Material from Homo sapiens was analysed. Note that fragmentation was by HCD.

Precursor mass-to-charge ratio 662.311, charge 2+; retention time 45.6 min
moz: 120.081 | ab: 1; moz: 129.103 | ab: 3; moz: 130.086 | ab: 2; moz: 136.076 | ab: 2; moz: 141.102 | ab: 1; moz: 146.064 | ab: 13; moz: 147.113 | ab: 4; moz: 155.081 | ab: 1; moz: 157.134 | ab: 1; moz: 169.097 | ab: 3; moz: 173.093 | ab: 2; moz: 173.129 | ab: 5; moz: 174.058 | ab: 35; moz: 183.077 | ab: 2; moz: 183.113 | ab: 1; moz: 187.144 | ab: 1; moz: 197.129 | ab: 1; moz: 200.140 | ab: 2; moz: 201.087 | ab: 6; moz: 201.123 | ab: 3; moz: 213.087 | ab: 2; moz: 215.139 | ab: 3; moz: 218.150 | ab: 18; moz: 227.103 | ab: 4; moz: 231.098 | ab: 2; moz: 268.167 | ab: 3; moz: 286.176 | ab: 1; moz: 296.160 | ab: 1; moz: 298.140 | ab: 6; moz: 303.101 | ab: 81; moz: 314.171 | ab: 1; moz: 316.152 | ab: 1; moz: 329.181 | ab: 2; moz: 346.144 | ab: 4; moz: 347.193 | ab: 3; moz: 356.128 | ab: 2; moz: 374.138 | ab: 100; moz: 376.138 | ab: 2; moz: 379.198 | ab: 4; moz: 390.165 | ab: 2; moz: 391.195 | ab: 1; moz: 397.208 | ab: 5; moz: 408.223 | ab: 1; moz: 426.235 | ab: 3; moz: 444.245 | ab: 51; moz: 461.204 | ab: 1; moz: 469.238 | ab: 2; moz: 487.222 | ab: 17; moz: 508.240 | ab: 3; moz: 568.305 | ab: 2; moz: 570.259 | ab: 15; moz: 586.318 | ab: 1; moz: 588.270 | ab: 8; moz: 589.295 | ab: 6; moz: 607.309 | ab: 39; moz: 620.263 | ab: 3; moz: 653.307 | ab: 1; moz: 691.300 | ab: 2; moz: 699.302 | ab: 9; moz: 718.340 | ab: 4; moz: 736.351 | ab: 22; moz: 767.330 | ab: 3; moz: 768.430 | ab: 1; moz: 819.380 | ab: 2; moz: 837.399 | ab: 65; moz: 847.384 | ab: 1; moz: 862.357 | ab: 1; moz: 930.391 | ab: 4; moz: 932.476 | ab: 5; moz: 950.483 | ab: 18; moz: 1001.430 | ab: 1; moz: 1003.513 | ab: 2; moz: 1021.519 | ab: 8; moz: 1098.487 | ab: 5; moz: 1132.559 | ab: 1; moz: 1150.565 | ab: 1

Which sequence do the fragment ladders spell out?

A neutral mass of 1322.607 Da follows from the precursor at m/z 662.311 with charge 2+.

y fragments, read from the C-terminus, starting with one water and one proton (19.018):
y1 147.113: +128.095 = K
y2 218.150: +71.037 = A
y3 347.193: +129.043 = E
y4 444.245: +97.052 = P
y5 607.309: +163.064 = Y
y6 736.351: +129.042 = E
y7 837.399: +101.048 = T
y8 950.483: +113.084 = L/I
y9 1021.519: +71.036 = A
y10 1150.565: +129.046 = E
Last y ion to whole peptide (MH+): 173.05 = M with the terminal +42.01

Stepping through the b ions from the N-terminus, beginning from a proton (1.007):
b1 174.058: +173.051 = M with the terminal +42.01
b2 303.101: +129.043 = E
b3 374.138: +71.037 = A
b4 487.222: +113.084 = L/I
b5 588.270: +101.048 = T

The matched sequence, (+42.01)-MEALTEYPEAK, has a theoretical mass of 1322.606 Da. The mass differences alone cannot distinguish L from I.

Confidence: very high, 99%
Ion assignments: 129.103 y1-H2O, 130.086 y1-NH3, 136.076 immonium Y, 146.064 a1, 147.113 y1, 173.093 EA-CO internal, 174.058 b1, 183.077 EA-H2O internal, 187.144 LT-CO internal, 197.129 LT-H2O internal, 200.140 y2-H2O, 201.087 EA internal, 201.123 y2-NH3, 213.087 TE-H2O internal, 215.139 LT internal, 218.150 y2, 227.103 PE internal, 231.098 TE internal, 268.167 ALT-H2O internal, 286.176 ALT internal, 296.160 EAL-H2O internal, 298.140 PEA internal, 303.101 b2, 314.171 EAL internal, 329.181 y3-H2O, 346.144 a3, 347.193 y3, 356.128 b3-H2O, 374.138 b3, 390.165 EYP internal, 426.235 y4-H2O, 444.245 y4, 461.204 YPEA internal, 487.222 b4, 570.259 b5-H2O, 588.270 b5, 589.295 y5-H2O, 607.309 y5, 653.307 precursor-H2O++, 699.302 b6-H2O, 718.340 y6-H2O, 736.351 y6, 837.399 y7, 862.357 b7-H2O, 932.476 y8-H2O, 950.483 y8, 1003.513 y9-H2O, 1021.519 y9, 1132.559 y10-H2O, 1150.565 y10